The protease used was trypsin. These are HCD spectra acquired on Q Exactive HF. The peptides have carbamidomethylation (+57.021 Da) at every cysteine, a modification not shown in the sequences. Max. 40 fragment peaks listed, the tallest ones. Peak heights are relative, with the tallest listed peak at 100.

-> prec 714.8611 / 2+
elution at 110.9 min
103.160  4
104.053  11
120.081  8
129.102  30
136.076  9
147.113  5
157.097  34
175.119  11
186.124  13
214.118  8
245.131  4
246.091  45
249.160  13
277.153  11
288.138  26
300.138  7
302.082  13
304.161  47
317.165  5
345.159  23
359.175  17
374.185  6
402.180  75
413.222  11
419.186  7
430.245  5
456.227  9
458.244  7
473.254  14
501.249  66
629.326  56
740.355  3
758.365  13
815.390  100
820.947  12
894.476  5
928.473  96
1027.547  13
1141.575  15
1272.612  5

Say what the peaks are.
175.119  y1 +R
304.161  y2 +E
419.186  y3 +D
629.326  y5 +PI
758.365  y6 +E
815.390  y7 +G
928.473  y8 +L
1027.547  y9 +V
1141.575  y10 +N
157.097  b1 +(carb)-I
288.138  b2 +M
402.180  b3 +N
501.249  b4 +V
740.355  y6-H2O
456.227  y8-NH3^2+
129.102  a1
374.185  a3
473.254  a4
186.124  NV-CO internal
214.118  NV internal
246.091  MN internal
345.159  MNV internal
458.244  MNVL internal
104.053  imm. M

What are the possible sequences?
(carb)-IMNVLGEPIDER
Posterior probability: 0.90

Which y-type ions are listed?
y1, y2, y3, y5, y6, y7, y8, y9 and y10.

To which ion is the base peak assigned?
The signal at m/z 815.390 is annotated y7: the last 7 residues (GEPIDER), charge 1+.

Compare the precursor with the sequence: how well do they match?
A theoretical m/z of 714.8612 puts the error at -0.2 ppm.